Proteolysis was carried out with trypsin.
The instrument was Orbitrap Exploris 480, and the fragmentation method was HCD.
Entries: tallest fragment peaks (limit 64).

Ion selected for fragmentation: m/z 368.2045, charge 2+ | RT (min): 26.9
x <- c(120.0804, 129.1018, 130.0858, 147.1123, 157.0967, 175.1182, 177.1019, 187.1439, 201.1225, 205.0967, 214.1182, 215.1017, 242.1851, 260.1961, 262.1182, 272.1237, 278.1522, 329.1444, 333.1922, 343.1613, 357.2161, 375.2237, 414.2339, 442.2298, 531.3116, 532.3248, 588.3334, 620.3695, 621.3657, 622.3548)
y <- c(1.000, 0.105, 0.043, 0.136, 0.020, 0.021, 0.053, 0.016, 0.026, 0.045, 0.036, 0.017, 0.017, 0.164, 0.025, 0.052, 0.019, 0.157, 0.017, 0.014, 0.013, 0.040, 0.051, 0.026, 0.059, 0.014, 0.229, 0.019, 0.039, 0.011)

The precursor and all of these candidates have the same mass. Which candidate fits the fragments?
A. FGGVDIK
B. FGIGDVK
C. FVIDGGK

A
Matched b and y ions: 7 for A, 4 for B and 2 for C.

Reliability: almost certain
Peak annotations:
  120.0804 imm. F
  588.3334 y6
  260.1961 y2
  329.1444 int GGVD
  147.1123 y1
  129.1018 y1-H2O
  531.3116 y5
  177.1019 a2
  272.1237 int GVD
  205.0967 b2
  130.0858 y1-NH3
  375.2237 y3
  214.1182 int GGV
  262.1182 b3
  157.0967 int GV
  215.1017 int VD
  242.1851 y2-H2O
  357.2161 y3-H2O